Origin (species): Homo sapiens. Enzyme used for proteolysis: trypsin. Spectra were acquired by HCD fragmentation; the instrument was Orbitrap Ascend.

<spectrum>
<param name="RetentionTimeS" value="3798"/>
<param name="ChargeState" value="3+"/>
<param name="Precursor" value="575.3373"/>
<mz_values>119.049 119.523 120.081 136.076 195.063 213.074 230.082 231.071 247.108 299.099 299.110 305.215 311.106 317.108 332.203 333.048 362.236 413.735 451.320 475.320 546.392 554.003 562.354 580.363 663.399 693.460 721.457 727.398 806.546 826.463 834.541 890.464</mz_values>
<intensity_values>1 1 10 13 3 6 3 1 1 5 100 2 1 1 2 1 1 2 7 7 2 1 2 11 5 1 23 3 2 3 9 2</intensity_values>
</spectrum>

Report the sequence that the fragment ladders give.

The precursor m/z of 575.3373 at charge 3+ translates to a neutral mass of 1722.990 Da.

The y ladder begins at 19.018 (water plus a proton) and is read from the C-terminus:
y1 451.320: +432.302 = K(+304.21)
y2 580.363: +129.043 = E
y3 727.398: +147.035 = M(+15.99)
y4 890.464: +163.066 = Y
Between the last y ion and the whole peptide (MH+): 833.53 = a gap (residues unknown)

From the N-terminus, the b series, with one proton (1.007) as its origin:
b1 362.236: +361.229 = G with the terminal +304.21
b2 475.320: +113.084 = L/I
b4 721.457: +246.137 = a gap (could be F + V, in either order)
b5 834.541: +113.084 = L/I

What the steps support is [TMTpro]-GL{246.137}LYM[Oxidation]EK[TMTpro]; they leave the rest open. L = Leu or Ile.

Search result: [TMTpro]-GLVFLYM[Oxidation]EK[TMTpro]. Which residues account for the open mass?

Gap 246.137 -> VF (246.137)
The peptide's calculated mass is 1722.988 Da.

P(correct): 0.99
Annotation: 120.08 (imm(F)); 136.08 (imm(Y)); 305.22 (intact tag); 362.24 (b(1)); 451.32 (y(1)); 475.32 (b(2)); 546.39 (a(3)); 554.00 (parent-CH4SO(3+)); 562.35 (y(2)-H2O); 580.36 (y(2)); 663.40 (y(3)-CH4SO); 693.46 (a(4)); 721.46 (b(4)); 727.40 (y(3)); 806.55 (a(5)); 826.46 (y(4)-CH4SO); 834.54 (b(5)); 890.46 (y(4))